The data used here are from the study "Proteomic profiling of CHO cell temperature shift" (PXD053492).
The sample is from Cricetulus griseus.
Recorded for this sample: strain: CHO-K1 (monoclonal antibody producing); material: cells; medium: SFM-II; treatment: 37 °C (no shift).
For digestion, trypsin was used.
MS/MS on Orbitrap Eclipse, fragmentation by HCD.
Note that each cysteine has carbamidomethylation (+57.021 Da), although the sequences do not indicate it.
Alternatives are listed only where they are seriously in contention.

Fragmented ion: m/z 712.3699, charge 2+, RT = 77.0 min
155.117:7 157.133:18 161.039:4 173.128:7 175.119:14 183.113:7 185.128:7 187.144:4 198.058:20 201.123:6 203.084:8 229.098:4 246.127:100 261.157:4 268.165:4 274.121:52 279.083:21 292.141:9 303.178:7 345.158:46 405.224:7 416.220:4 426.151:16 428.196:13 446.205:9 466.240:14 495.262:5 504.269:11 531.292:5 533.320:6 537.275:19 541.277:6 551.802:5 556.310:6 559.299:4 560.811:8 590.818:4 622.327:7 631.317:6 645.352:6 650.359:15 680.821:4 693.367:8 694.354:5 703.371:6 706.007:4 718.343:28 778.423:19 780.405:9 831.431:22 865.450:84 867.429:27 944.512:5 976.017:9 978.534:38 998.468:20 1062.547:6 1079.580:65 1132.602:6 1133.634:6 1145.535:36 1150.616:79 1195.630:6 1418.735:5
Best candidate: CLATLSQIAYQR, 99%
Formula: C61H102N18O19S
Matched intensity: 63%
Bonds covered: 10 of 11
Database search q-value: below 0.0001
Marked peaks: internal LA-CO 157.133; internal LS-CO 173.128; y1 175.119; internal LS-H2O 183.113; internal LA 185.128; internal LS 201.123; a2 246.127; b2 274.121; y2 303.178; b3 345.158; b4-H2O 428.196; b4 446.205; y3 466.240; y9-H2O²⁺ 531.292; y4 537.275; b5-H2O 541.277; y5 650.359; prec-H2O²⁺ 703.371; y6 778.423; y7 865.450; y8 978.534; y9-NH3 1062.547; y9 1079.580; y10-H2O 1132.602; y10 1150.616
Probably co-isolated: M[Oxidation]MFMSSATAFQR, charge 2, m/z 712.31; its peaks: b2 279.083; b3 426.151; y5 622.327; y6 693.367; y8 867.429; y9 998.468; y10 1145.535